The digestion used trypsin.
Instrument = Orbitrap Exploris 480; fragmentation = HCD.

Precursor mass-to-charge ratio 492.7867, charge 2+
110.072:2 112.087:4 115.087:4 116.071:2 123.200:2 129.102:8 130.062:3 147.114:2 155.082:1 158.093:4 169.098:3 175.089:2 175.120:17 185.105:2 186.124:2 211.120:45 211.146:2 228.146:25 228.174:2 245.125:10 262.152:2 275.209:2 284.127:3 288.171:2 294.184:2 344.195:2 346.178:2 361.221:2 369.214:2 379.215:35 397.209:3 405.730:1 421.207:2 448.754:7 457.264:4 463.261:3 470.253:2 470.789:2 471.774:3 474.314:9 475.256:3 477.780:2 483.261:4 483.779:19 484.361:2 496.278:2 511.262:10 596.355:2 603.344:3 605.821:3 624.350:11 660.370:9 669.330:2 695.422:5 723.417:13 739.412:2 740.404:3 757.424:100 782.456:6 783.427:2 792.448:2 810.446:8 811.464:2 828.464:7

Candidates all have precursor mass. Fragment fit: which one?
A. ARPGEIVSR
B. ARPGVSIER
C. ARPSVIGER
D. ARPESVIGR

The answer is A.

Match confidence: 99%
Peak annotations: 112.087 (imm(R-NH3)), 155.082 (int(PG)), 158.093 (y1-NH3+), 175.120 (y1+), 211.120 (b2-NH3+), 228.146 (b2+), 245.125 (y2-NH3+), 262.152 (y2+), 284.127 (int(PGE)), 344.195 (y3-NH3+), 361.221 (y3+), 379.215 (y7++), 397.209 (int(PGEI)), 405.730 (b8++), 448.754 (y8-NH3++), 457.264 (y8++), 483.779 (parent-H2O++), 496.278 (int(PGEIV)), 511.262 (b5+), 596.355 (a6+), 603.344 (y5+), 624.350 (b6+), 660.370 (y6+), 695.422 (a7+), 723.417 (b7+), 739.412 (y7-H2O+), 757.424 (y7+), 782.456 (a8+), 810.446 (b8+)